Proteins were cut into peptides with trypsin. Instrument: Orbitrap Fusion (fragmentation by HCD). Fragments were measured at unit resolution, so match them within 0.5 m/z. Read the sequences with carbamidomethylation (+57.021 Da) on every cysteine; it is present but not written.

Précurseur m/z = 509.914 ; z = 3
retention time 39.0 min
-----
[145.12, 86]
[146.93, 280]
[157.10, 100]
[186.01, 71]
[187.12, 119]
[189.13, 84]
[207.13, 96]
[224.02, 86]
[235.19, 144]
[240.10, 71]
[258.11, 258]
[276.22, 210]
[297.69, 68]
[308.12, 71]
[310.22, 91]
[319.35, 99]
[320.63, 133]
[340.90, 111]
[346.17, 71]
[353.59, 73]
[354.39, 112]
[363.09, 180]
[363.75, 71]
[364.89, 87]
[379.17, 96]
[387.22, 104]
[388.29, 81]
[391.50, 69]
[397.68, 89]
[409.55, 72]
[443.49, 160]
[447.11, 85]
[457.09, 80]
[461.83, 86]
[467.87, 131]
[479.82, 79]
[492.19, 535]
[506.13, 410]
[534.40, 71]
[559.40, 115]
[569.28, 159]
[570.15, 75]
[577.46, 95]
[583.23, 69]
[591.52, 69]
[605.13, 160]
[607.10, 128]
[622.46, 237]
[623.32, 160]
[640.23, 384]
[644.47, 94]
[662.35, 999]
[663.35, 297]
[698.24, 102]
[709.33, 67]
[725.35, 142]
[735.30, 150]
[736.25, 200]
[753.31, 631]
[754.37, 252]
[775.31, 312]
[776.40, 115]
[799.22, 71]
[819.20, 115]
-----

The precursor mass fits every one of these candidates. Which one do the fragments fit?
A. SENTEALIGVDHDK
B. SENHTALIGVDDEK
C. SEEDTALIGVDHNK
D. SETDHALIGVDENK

It is B, SENHTALIGVDDEK. b and y ions matched to peaks: 2 for A, 15 for B, 5 for C and 6 for D.

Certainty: 99%
Peak assignments:
146.93  y1+
189.13  a2+
258.11  y2-H2O+
276.22  y2+
320.63  b6++
506.13  y4+
569.28  b5+ or b11++
605.13  y5+
640.23  b6+
662.35  y6+
663.35  y6+ M+1
753.31  b7+
754.37  b7+ M+1
775.31  y7+
776.40  y7+ M+1